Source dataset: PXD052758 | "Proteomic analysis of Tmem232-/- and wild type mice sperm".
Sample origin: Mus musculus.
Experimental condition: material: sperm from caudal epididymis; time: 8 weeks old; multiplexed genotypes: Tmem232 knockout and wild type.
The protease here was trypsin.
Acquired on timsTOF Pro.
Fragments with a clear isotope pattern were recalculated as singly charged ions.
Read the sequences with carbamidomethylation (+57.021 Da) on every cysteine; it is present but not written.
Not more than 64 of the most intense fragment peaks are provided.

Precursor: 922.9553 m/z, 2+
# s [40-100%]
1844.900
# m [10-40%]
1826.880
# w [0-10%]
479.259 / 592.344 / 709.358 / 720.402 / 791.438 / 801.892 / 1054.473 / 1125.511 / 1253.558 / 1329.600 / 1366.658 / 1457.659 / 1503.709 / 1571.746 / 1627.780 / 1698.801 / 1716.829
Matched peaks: none made
Ranked matches: unknown